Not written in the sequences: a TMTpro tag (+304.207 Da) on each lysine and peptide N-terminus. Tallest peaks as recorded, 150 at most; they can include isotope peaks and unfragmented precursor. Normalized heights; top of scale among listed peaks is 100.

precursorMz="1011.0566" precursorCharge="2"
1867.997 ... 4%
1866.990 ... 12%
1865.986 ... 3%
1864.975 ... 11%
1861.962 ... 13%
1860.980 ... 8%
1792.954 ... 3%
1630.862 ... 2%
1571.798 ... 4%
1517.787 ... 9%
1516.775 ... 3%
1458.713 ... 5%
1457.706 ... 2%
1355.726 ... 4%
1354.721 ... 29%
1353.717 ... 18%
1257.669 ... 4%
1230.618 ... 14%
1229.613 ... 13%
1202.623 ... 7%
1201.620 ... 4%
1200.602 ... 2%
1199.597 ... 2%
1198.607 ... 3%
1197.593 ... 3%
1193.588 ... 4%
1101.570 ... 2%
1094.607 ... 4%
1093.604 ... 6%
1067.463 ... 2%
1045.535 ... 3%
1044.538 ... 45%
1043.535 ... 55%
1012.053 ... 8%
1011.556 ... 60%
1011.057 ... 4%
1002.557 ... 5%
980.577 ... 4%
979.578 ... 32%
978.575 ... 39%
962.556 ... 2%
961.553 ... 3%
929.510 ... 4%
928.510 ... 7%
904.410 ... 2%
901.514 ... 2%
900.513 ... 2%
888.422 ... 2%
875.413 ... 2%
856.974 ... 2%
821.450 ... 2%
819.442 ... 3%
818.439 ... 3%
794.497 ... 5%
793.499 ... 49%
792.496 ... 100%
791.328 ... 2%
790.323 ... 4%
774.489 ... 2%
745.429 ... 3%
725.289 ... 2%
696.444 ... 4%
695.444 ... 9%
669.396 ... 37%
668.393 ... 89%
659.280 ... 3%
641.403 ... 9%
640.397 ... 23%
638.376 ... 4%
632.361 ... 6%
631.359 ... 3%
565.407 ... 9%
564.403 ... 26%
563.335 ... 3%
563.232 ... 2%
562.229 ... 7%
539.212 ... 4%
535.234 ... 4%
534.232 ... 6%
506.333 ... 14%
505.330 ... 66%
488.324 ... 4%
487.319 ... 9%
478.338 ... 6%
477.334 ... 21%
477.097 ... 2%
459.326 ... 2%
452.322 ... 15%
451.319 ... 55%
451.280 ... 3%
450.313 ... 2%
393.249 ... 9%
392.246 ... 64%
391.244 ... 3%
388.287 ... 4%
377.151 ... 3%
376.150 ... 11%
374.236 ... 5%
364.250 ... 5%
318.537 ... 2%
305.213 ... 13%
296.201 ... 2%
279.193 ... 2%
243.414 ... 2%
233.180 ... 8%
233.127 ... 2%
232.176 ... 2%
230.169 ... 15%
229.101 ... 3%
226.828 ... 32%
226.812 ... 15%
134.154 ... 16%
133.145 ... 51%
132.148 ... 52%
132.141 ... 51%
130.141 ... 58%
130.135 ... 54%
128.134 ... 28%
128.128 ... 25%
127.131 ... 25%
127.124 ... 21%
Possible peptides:
1) SIYPYDWPMIK [0.99]
Molecular formula: C85[13C]14H147N15[15N]4O23S | Explained intensity: 81% | Backbone bonds with an ion: 9 of 10 | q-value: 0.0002 | Source protein: 3-methyl-2-oxobutanoate dehydrogenase (2-methylpropanoyl-transferring) (Bd0974, Q6MP89) | Residues: 260-270 | Order not shown by the fragments: P4-Y5
Assigned peaks:
* 127.124 = reporter ion
* 127.131 = reporter ion
* 128.128 = reporter ion
* 128.134 = reporter ion
* 130.135 = reporter ion
* 130.141 = reporter ion
* 132.141 = reporter ion
* 132.148 = reporter ion
* 133.145 = reporter ion
* 134.154 = reporter ion
* 229.101 = internal-PM
* 305.213 = whole tag
* 364.250 = a1
* 376.150 = internal-PYD
* 377.151 = internal-PYD 13C
* 392.246 = b1
* 393.249 = b1 13C
* 451.319 = y1
* 452.322 = y1 13C
* 477.334 = a2
* 478.338 = a2 13C
* 487.319 = b2-H2O
* 488.324 = b2-H2O 13C
* 505.330 = b2
* 506.333 = b2 13C
* 539.212 = internal-YPYD
* 562.229 = internal-PYDW
* 563.232 = internal-PYDW 13C
* 564.403 = y2
* 565.407 = y2 13C
* 640.397 = a3
* 641.403 = a3 13C
* 659.280 = internal-PYDWP
* 668.393 = b3
* 669.396 = b3 13C
* 695.444 = y3
* 696.444 = y3 13C
* 774.489 = y4-H2O
* 790.323 = internal-PYDWPM
* 791.328 = internal-PYDWPM 13C
* 792.496 = y4
* 793.499 = y4 13C
* 794.497 = y4 13C2
* 900.513 = a5
* 901.514 = a5 13C
* 928.510 = b5
* 929.510 = b5 13C
* 961.553 = y5-NH3
* 962.556 = y5-NH3 13C
* 978.575 = y5
* 979.578 = y5 13C
* 980.577 = y5 13C2
* 1011.057 = p²⁺
* 1043.535 = b6
* 1044.538 = b6 13C
* 1045.535 = b6 13C2
* 1093.604 = y6
* 1094.607 = y6 13C
* 1201.620 = a7
* 1229.613 = b7
* 1230.618 = b7 13C
* 1353.717 = y8
* 1354.721 = y8 13C
* 1355.726 = y8 13C2
* 1457.706 = b9
* 1516.775 = y9

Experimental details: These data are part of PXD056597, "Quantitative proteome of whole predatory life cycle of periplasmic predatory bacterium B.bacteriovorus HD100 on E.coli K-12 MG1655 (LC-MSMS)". The biological material was derived from Bdellovibrio bacteriovorus HD100. Conditions of this sample: strain: HD100 and K-12 MG1655; material: cell pellet; genotype: wild type; medium: Ca/HEPES buffer. enzyme=trypsin. MS used: Orbitrap Fusion Lumos.